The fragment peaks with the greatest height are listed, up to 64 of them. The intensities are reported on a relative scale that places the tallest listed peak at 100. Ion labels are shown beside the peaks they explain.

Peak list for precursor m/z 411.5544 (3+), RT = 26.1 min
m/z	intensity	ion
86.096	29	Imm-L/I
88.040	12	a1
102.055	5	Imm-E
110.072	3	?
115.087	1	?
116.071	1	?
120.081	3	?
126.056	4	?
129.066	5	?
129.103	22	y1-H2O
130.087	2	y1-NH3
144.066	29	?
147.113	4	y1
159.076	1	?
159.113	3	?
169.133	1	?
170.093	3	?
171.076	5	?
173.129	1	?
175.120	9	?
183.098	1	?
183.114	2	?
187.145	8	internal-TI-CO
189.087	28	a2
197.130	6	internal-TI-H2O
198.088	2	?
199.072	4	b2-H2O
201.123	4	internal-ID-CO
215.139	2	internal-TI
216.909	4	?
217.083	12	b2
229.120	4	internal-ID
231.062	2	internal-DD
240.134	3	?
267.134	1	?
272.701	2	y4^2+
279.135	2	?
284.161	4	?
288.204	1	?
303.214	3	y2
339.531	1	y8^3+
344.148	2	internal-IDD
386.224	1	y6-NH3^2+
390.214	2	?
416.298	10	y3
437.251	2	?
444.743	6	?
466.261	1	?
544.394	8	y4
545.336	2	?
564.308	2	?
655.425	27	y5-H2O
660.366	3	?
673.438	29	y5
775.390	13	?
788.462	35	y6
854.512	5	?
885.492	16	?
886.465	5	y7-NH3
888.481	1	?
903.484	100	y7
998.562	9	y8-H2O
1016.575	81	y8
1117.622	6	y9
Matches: {"DTIDDEKLRK": 0.99}
Modified residues: none; Formula: C51H89N15O20; Calculated monoisotopic mass: 1231.6408 Da; Precursor error: +0.4 ppm; Intensity explained: 76%; Protein's organism: Homo sapiens; Precursor neutral mass: 1231.641 Da

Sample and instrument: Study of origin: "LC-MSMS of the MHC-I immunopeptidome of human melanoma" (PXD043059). The biological source of the sample is Homo sapiens. Sample conditions: extract: MHC class I immunoprecipitated peptides. Keep in mind that nobody digested this sample with a protease before measuring it. Mass spectrometer: orbitrap.